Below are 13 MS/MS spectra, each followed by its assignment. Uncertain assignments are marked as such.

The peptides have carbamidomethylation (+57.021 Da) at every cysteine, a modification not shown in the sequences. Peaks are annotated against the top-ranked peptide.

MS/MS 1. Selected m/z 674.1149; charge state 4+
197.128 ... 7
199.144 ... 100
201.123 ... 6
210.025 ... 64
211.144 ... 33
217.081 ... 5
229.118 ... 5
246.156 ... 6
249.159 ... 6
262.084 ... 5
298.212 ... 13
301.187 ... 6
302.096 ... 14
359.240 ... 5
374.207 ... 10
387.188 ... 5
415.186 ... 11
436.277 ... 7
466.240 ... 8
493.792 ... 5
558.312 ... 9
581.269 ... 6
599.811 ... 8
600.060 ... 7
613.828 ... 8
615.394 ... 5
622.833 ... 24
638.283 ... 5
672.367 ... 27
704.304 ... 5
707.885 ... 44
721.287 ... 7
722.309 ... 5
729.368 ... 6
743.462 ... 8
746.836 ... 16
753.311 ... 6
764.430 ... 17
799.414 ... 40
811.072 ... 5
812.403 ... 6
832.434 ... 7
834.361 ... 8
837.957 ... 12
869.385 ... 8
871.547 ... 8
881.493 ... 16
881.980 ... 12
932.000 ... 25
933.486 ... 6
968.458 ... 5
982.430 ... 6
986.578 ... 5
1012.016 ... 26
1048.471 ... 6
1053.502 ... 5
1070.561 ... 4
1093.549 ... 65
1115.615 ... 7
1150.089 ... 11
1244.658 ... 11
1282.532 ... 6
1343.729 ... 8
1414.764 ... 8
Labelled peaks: y2 at 246.156; y3 at 359.240; y5 at 615.394; y7 at 871.547; y7(2+) at 436.277; y8 at 986.578; y8(2+) at 493.792; y9 at 1115.615; y9(2+) at 558.312; y10 at 1244.658; y10(2+) at 622.833; y11 at 1343.729; y11(2+) at 672.367; y12 at 1414.764; y12(2+) at 707.885; y13(2+) at 764.430; y14(2+) at 837.957; y16(2+) at 932.000; y17(2+) at 1012.016; y18(2+) at 1093.549; y18(3+) at 729.368; y19(2+) at 1150.089; y20(3+) at 799.414; y20(4+) at 599.811; y21(3+) at 832.434; b2 at 199.144; b3 at 298.212; y10-H2O(2+) at 613.828; internal VP at 197.128; internal VE-CO at 201.123; internal PI at 211.144; internal VE at 229.118; internal CT at 262.084; internal PIY at 374.207; internal PIYCTS at 722.309; y20(4+) 13C at 600.060
What it could be:
* VVVPIYCTSFLAVEEDKQQKIAR (confidence 99%)
Calculated monoisotopic mass: 2692.4258 Da | Protein: Calcium homeostasis endoplasmic reticulum protein (Cherp, Q8CGZ0)

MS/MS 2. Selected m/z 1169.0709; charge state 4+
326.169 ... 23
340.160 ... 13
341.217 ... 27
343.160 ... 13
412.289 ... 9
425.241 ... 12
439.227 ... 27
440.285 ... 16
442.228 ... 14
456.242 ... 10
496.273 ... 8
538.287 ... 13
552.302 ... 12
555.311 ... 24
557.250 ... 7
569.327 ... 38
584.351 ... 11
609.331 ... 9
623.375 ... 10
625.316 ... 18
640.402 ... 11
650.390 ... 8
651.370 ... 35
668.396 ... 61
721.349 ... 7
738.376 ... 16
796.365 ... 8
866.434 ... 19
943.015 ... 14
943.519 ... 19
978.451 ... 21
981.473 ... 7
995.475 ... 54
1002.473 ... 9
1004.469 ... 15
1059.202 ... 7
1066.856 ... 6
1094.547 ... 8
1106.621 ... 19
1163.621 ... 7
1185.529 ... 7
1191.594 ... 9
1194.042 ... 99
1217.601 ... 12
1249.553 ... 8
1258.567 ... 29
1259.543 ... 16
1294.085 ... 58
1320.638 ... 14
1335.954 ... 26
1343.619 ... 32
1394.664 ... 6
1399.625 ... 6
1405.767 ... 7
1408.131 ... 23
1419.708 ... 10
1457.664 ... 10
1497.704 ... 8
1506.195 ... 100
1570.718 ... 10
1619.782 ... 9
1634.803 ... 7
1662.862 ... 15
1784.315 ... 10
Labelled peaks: nothing assigned
What it could be: not identified

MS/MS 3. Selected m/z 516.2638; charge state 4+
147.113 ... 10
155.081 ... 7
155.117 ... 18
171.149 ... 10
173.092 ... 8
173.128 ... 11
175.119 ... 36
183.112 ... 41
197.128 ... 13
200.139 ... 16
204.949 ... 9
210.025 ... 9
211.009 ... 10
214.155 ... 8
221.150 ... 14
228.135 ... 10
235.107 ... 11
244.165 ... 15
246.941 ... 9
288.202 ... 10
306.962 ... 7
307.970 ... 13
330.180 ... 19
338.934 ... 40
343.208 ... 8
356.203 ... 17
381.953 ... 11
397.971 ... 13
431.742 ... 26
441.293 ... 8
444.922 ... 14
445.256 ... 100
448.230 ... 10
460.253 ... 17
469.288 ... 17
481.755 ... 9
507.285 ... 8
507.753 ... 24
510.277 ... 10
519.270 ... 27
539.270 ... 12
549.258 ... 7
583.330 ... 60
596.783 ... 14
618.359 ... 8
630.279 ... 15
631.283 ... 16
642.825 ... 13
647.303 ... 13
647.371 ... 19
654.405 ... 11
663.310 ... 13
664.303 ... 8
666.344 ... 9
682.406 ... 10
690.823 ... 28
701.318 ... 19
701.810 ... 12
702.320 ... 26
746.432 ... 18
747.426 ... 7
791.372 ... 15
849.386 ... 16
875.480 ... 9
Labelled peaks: y1 at 175.119; y2 at 288.202; y3 at 448.230; y4 at 519.270; y6 at 746.432; y7 at 875.480; y8(2+) at 481.755; y9(2+) at 539.270; y10(2+) at 596.783; y11(2+) at 647.303; y12(2+) at 690.823; b3 at 356.203; b4 at 469.288; b5 at 583.330; a4 at 441.293; y6 13C at 747.426
What it could be:
* ARQINVSTDDSEVKACLR (confidence 99%)
Calculated monoisotopic mass: 2061.0273 Da | Protein: U4/U6 small nuclear ribonucleoprotein Prp4 (Prpf4, Q9DAW6)

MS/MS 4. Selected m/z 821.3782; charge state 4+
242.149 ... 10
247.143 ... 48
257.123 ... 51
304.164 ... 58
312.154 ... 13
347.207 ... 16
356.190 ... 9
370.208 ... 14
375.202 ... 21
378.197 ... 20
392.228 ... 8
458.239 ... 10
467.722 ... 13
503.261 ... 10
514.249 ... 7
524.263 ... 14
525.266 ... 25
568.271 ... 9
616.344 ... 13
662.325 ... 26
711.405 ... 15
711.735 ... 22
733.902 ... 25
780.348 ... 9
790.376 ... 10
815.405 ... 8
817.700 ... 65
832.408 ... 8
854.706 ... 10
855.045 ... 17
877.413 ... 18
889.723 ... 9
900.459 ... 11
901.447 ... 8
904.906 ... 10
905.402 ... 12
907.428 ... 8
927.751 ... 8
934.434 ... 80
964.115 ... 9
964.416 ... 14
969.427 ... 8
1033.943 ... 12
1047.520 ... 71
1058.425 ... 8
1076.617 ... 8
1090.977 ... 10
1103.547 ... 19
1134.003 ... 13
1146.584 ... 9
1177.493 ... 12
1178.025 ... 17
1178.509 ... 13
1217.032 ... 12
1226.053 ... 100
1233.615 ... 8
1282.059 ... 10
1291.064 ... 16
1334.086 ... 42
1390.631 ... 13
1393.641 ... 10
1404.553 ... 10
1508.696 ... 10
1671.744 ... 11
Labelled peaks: y4 at 378.197; y5 at 525.266; y6 at 662.325; y7 at 790.376; y8 at 877.413; y9 at 934.434; y9(2+) at 467.722; y9(3+) at 312.154; y10 at 1047.520; y10(2+) at 524.263; y11 at 1146.584; y12 at 1233.615; y13 at 1393.641; y14 at 1508.696; y15 at 1671.744; y16(2+) at 904.906; y17(2+) at 969.427; y18(2+) at 1033.943; y20(2+) at 1134.003; y22(2+) at 1226.053; y22(3+) at 817.700; y24(2+) at 1334.086; y24(3+) at 889.723; y25(2+) at 1390.631; b2 at 247.143; b3 at 304.164; b4 at 375.202; b5 at 503.261; b6 at 616.344; b8 at 832.408; b11 at 1103.547; y22-H2O(2+) at 1217.032; y23-NH3(2+) at 1282.059; a4 at 347.207; internal QL at 242.149; internal GAQ at 257.123; internal VGAQ at 356.190; internal GAQL at 370.208; internal PSSLE at 514.249; y16(2+) 13C at 905.402
What it could be:
* FVGAQLSEPSSLEEHYDCSVLGSQHFSSGK (confidence 99%)
Calculated monoisotopic mass: 3281.4935 Da | Protein: Tripartite motif-containing protein 6 (Trim6, Q8BGE7)

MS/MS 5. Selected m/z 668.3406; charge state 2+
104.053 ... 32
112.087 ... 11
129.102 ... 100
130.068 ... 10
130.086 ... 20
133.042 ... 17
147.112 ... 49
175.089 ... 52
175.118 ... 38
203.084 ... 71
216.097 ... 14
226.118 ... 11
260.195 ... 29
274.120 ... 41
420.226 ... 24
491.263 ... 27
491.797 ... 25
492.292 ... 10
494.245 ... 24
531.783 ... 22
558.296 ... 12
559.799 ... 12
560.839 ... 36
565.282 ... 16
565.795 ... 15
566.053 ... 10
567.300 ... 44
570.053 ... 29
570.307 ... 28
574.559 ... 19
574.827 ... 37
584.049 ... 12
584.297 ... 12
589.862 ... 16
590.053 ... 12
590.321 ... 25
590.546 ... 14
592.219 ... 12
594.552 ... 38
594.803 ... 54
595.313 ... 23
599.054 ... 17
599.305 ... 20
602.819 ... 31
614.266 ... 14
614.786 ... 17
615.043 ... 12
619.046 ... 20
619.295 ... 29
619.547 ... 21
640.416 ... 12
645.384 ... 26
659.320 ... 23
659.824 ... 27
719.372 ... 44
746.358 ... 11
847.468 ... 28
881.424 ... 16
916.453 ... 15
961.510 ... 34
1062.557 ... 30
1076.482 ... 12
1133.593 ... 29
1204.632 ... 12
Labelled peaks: y1 at 147.112; y2 at 260.195; y3 at 420.226; y4 at 491.263; y6 at 719.372; y7 at 847.468; y8 at 961.510; y9 at 1062.557; y9(2+) at 531.783; y10 at 1133.593; y10(2+) at 567.300; y11 at 1204.632; y11(2+) at 602.819; b2 at 203.084; b3 at 274.120; b9 at 916.453; b10 at 1076.482; y1-H2O at 129.102; y1-NH3 at 130.086; y10-H2O(2+) at 558.296; a2 at 175.089; prec-NH3(2+) at 659.824; internal TN at 216.097; Imm-M at 104.053; Imm-C(cam) at 133.042
What it could be:
* MAATNKEVACLK (confidence 99%)
Calculated monoisotopic mass: 1334.6686 Da | Protein: Nuclear mitotic apparatus protein 1 (Numa1, E9Q7G0)

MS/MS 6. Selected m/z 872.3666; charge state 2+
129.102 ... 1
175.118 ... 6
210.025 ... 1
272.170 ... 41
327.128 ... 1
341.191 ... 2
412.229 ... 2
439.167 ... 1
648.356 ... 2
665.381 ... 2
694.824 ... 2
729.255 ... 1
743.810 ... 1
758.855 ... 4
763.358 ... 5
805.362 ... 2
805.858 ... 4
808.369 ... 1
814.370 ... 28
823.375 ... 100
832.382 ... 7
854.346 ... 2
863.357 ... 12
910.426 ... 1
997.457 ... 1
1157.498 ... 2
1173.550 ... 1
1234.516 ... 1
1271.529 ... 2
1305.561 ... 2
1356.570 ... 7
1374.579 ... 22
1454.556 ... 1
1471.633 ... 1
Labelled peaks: y1 at 175.118; y2 at 272.170; y3 at 439.167; y6 at 763.358; y7 at 910.426; y8 at 997.457; y10 at 1271.529; y12(2+) at 743.810; b11 at 1234.516; b12 at 1305.561; y3-H3PO4 at 341.191; y4-H3PO4 at 412.229; y6-H3PO4 at 665.381; y10-H3PO4 at 1173.550; y12-H3PO4(2+) at 694.824; y14-H3PO4(2+) at 758.855; b4-H2O at 327.128; b7-H2O at 729.255; b13-H3PO4 at 1374.579; b13-H2O at 1454.556; b14-H3PO4 at 1471.633; prec-H3PO4(2+) at 823.375; prec-H2O(2+) at 863.357
What it could be:
* EGASQNCSFPRAS(ph)PR (confidence 99%)
Calculated monoisotopic mass: 1742.7196 Da | Protein: Coilin (Coil, Q5SU73)

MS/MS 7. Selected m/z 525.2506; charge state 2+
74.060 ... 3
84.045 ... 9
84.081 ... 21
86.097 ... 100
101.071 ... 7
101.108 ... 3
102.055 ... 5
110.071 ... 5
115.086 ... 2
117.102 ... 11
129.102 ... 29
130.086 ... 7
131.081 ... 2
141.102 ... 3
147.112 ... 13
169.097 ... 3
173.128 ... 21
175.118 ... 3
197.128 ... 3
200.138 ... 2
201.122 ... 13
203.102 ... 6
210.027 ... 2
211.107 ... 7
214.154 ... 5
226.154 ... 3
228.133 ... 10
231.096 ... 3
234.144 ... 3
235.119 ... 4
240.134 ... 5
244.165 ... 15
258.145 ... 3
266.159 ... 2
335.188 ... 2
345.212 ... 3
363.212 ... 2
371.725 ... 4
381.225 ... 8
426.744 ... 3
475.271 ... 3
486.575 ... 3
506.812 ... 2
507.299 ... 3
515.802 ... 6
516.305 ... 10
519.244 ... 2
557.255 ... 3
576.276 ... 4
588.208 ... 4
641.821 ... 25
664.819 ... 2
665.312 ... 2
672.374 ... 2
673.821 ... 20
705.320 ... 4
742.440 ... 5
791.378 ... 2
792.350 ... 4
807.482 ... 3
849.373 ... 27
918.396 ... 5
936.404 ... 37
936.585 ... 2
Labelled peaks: y1 at 147.112; y2 at 244.165; y3 at 345.212; y5 at 576.276; y6 at 705.320; y7 at 792.350; y8 at 849.373; y9 at 936.404; b2 at 201.122; b3 at 258.145; y1-H2O at 129.102; y1-NH3 at 130.086; y2-H2O at 226.154; y9-H2O at 918.396; b3-H2O at 240.134; a2 at 173.128; Imm-T at 74.060; Imm-E-H2O at 84.045; Imm-K-NH3 at 84.081; Imm-L/I at 86.097; Imm-K at 101.108; Imm-E at 102.055
What it could be:
* ISGSECATPK (confidence 99%)
Calculated monoisotopic mass: 1048.4859 Da | Protein: Transcription initiation factor TFIID subunit 3 (Taf3, Q5HZG4)

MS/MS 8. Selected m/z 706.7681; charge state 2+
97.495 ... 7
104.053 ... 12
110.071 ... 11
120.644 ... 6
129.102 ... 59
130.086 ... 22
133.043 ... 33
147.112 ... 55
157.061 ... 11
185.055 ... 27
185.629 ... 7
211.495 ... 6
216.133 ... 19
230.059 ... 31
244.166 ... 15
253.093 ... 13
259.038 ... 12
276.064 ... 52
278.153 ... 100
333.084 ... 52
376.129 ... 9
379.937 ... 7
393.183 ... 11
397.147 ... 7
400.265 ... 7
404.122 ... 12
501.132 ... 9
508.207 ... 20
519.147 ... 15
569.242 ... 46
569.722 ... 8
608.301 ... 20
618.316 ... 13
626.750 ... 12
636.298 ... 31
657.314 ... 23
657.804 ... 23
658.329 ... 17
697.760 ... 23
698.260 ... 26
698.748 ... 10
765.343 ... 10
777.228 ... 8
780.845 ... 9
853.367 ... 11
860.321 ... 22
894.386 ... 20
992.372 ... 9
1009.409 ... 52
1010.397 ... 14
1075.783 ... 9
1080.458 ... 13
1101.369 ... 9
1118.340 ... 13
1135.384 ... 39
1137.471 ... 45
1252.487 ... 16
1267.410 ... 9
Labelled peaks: y1 at 147.112; y2 at 278.153; y3 at 393.183; y4 at 508.207; y5 at 636.298; y6 at 765.343; y7 at 894.386; y8 at 1009.409; y9 at 1080.458; y10 at 1137.471; y10(2+) at 569.242; y11 at 1252.487; y11(2+) at 626.750; b2 at 276.064; b3 at 333.084; b4 at 404.122; b5 at 519.147; b7 at 777.228; b10 at 1135.384; y1-H2O at 129.102; y1-NH3 at 130.086; y8-NH3 at 992.372; b5-H2O at 501.132; b10-NH3 at 1118.340; a1 at 133.043; a4 at 376.129; prec-H2O(2+) at 697.760; prec-NH3(2+) at 698.260; Imm-M at 104.053; y8 13C at 1010.397
What it could be:
* CDGADEEKDDMK (confidence 99%)
Calculated monoisotopic mass: 1411.5232 Da | Protein: Protein LLP homolog (Llph, Q9D945)

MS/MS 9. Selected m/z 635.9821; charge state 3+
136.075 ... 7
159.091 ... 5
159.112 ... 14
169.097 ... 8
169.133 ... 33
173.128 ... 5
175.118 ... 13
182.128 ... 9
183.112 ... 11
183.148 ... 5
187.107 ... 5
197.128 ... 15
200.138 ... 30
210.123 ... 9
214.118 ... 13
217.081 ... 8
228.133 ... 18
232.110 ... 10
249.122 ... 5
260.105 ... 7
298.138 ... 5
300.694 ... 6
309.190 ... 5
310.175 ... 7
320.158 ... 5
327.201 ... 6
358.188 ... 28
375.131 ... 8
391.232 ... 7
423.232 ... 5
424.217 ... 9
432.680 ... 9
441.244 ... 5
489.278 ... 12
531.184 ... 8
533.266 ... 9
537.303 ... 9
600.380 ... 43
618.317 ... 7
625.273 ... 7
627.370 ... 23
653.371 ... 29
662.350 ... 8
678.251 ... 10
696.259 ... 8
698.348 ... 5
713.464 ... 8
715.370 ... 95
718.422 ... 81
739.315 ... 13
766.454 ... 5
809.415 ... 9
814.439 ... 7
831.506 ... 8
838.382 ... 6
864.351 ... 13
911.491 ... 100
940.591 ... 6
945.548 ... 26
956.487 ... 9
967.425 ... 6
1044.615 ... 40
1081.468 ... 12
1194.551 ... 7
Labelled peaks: y1 at 175.118; y4 at 489.278; y5 at 618.317; y6 at 715.370; y6(2+) at 358.188; y7 at 814.439; y8 at 911.491; b2 at 260.105; b3 at 375.131; b6 at 696.259; y6-NH3 at 698.348; b5-H2O at 531.184; b6-H2O at 678.251; b8-H2O at 864.351; a2 at 232.110
What it could be:
* CVDSSFVSLPVPESNLR (confidence 99%)
Calculated monoisotopic mass: 1904.9302 Da | Protein: Telomere-associated protein RIF1 (Rif1, Q6PR54)

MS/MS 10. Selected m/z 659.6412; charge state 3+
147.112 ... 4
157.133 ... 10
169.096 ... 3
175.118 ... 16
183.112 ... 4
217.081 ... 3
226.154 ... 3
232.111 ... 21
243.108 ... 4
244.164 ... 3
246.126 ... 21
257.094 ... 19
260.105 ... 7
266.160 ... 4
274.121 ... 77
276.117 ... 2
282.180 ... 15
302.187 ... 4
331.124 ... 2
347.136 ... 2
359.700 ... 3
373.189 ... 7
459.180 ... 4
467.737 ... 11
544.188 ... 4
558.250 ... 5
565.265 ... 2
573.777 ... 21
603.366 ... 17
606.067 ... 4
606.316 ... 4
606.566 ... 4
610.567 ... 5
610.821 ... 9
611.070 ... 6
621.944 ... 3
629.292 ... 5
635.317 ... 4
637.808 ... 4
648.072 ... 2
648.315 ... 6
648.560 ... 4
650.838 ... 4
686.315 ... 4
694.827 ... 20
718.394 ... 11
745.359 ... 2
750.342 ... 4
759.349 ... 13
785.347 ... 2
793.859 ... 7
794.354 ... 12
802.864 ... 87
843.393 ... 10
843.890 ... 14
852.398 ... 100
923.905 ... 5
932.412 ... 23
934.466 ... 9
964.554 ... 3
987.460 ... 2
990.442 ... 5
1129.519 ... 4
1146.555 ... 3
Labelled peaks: y1 at 175.118; y5 at 603.366; y5(2+) at 302.187; y6 at 718.394; y6(2+) at 359.700; y8 at 934.466; y8(2+) at 467.737; y10 at 1146.555; y10(2+) at 573.777; y11(2+) at 637.808; y12(2+) at 694.827; y13(2+) at 759.349; y14(2+) at 802.864; y15(2+) at 852.398; y16(2+) at 932.412; y16(3+) at 621.944; b2 at 274.121; b3 at 373.189; y10-NH3 at 1129.519; y10-NH3(2+) at 565.265; y11-NH3(2+) at 629.292; y12-NH3(2+) at 686.315; y13-H2O(2+) at 750.342; y14-H2O(2+) at 793.859; y14-NH3(2+) at 794.354; y15-H2O(2+) at 843.393; y15-NH3(2+) at 843.890; y16-NH3(2+) at 923.905; a2 at 246.126; internal SE at 217.081; internal CV-CO at 232.111; internal NQ at 243.108; internal CV at 260.105; internal SEN at 331.124; internal CVS at 347.136; internal SENQ at 459.180; internal PDTDD at 544.188
What it could be:
* LCVSENQPDTDDKSGRR (confidence 99%)
Calculated monoisotopic mass: 1975.9018 Da | Protein: Telomeric repeat-binding factor 1 (Terf1, P70371)

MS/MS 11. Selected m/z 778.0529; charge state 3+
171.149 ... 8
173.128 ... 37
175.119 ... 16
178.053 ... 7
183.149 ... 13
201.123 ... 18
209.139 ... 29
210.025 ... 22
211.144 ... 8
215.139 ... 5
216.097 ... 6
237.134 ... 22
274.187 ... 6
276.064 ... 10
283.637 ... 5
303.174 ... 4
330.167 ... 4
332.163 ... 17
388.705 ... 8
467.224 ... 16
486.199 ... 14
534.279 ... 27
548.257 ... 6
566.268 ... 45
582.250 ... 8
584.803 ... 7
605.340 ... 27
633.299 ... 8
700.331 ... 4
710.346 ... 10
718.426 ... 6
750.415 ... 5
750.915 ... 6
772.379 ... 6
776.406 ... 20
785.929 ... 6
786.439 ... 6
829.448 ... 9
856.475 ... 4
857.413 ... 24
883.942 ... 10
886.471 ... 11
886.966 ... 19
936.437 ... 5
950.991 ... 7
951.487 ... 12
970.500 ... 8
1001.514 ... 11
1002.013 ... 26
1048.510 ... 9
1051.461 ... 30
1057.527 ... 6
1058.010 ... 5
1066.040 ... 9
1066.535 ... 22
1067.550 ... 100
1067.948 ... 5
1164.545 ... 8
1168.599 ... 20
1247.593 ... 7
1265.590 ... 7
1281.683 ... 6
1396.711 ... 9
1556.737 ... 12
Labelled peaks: y1 at 175.119; y3 at 467.224; y4 at 582.250; y5 at 710.346; y6 at 857.413; y7 at 970.500; y8 at 1067.550; y8(2+) at 534.279; y9 at 1168.599; y9(2+) at 584.803; y10 at 1281.683; y11 at 1396.711; y12 at 1556.737; y14(2+) at 883.942; y17(2+) at 1048.510; b2 at 237.134; b5 at 566.268; b5(2+) at 283.637; b6(2+) at 332.163; b7 at 776.406; b7(2+) at 388.705; b8 at 936.437; b9 at 1051.461; b10 at 1164.545; b11 at 1265.590; b11(2+) at 633.299; b5-H2O at 548.257; b11-H2O at 1247.593; a2 at 209.139; prec-NH3(3+) at 772.379; internal PL-CO at 183.149; internal PL at 211.144; internal LT at 215.139; internal NT at 216.097; internal CD at 276.064; internal DLT at 330.167; internal PLCD at 486.199; internal PLCDLT at 700.331
What it could be:
* HVNTNPLCDLTPIFKDYER (confidence 99%)
Calculated monoisotopic mass: 2331.1318 Da | Protein: Nuclear pore complex protein Nup50 (Nup50, Q9JIH2)

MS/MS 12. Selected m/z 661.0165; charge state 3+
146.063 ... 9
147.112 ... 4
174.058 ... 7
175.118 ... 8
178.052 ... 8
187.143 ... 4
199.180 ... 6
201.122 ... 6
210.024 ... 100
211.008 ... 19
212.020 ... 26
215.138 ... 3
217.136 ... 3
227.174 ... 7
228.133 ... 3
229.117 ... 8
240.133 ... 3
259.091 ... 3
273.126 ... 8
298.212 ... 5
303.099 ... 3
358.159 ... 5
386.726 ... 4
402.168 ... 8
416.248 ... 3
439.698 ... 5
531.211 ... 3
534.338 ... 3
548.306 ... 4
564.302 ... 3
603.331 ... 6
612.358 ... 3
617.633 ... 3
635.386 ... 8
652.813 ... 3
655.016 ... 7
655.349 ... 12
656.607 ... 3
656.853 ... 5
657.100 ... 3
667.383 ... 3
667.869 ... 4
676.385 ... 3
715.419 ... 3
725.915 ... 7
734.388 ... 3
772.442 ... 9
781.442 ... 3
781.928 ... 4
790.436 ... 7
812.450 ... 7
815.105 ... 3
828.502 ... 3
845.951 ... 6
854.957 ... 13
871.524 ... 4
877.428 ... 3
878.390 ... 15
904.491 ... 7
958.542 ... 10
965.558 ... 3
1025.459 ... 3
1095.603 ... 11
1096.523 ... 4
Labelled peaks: y1 at 175.118; y4 at 534.338; y5 at 635.386; y6 at 772.442; y6(2+) at 386.726; y8 at 958.542; y9 at 1095.603; y9(2+) at 548.306; y10(2+) at 612.358; y11(2+) at 676.385; y12(2+) at 725.915; y13(2+) at 790.436; y14(2+) at 854.957; y15(2+) at 904.491; y15(3+) at 603.331; b1 at 174.058; b2 at 273.126; b3 at 402.168; b4 at 531.211; y11-NH3(2+) at 667.869; y13-NH3(2+) at 781.928; y14-H2O(2+) at 845.951; a1 at 146.063; prec-H2O(3+) at 655.016; internal VEE at 358.159; prec-H2O(3+) 13C at 655.349
What it could be:
* (ac)-MVEEVQKHSVHTLVFR (confidence 99%)
Calculated monoisotopic mass: 1980.0251 Da | Protein: Pleiotropic regulator 1 (Plrg1, Q922V4)

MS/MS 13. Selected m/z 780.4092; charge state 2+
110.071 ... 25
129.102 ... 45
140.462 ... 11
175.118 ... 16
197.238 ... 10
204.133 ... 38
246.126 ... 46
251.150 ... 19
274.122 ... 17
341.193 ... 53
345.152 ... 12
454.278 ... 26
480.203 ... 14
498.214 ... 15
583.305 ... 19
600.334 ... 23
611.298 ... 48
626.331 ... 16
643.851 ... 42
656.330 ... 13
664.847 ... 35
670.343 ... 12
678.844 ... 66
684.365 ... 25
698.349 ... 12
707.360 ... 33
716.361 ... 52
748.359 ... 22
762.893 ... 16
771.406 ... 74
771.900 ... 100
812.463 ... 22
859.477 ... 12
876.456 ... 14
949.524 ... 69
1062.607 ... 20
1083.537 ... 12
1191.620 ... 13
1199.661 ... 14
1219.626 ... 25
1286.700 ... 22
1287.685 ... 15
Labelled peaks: y2 at 204.133; y3 at 341.193; y4 at 454.278; y6 at 684.365; y7 at 812.463; y8 at 949.524; y9 at 1062.607; y10 at 1199.661; y10(2+) at 600.334; y11 at 1286.700; y11(2+) at 643.851; b2 at 274.122; b4 at 498.214; b5 at 611.298; b6 at 748.359; b7 at 876.456; b10 at 1219.626; b11(2+) at 678.844; b12(2+) at 707.360; y1-H2O at 129.102; b4-H2O at 480.203; b11-NH3(2+) at 670.343; b12-H2O(2+) at 698.349; a2 at 246.126; a5 at 583.305; a10 at 1191.620; prec-H2O(2+) at 771.406; prec-NH3(2+) at 771.900; internal HL at 251.150; Imm-H at 110.071; y11 13C at 1287.685
What it could be:
* CISHLHKTELHGK (confidence 99%)
Calculated monoisotopic mass: 1558.8038 Da | Protein: Scaffold attachment factor B1 (Safb, D3YXK2)

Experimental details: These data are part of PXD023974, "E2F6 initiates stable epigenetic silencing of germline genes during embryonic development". The material is from Mus musculus. The instrument was Q Exactive Plus.